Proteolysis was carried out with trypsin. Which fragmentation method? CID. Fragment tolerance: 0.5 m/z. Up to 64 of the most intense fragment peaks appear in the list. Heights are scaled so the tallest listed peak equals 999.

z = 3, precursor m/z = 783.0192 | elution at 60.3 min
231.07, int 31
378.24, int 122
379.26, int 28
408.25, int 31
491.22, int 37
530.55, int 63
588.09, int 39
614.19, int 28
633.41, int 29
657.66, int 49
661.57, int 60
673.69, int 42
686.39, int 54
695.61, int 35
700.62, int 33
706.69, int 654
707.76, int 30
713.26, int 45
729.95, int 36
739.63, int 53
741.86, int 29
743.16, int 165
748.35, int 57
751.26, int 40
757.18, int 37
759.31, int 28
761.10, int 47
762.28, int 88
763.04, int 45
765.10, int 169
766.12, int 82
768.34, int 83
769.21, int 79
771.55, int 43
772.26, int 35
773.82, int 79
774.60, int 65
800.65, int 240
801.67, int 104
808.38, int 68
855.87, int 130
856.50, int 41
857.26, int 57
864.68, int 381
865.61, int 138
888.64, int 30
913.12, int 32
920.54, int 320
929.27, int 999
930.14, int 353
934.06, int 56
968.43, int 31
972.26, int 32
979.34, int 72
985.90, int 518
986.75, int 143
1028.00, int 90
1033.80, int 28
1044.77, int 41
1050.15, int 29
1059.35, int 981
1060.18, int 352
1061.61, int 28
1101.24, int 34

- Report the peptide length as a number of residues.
  Peptide length = 18 residues.

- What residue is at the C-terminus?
  R = arginine.

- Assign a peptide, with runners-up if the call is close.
  TEFIEQDYM(ox)DEDEIRIER (confidence 0.99)

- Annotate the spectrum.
  686.39 y5
1059.35 y8
743.16 y11++
800.65 y12++
864.68 y13++
929.27 y14++
985.90 y15++
706.69 y16+++
231.07 b2
378.24 b3
491.22 b4
748.35 b6
855.87 y13-NH3++ or y13-H2O++
379.26 b3 isotope
1060.18 y8 isotope

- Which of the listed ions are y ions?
  y5, y8, y11, y12, y13, y14, y15 and y16.

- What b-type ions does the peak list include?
  b2, b3, b4 and b6.

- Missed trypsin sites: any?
  1, C-terminal to R15.

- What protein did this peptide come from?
  Ribosome hibernation promoting factor (hpf, A0A1M6DHM2, Butyrivibrio fibrisolvens), residues 105 to 122.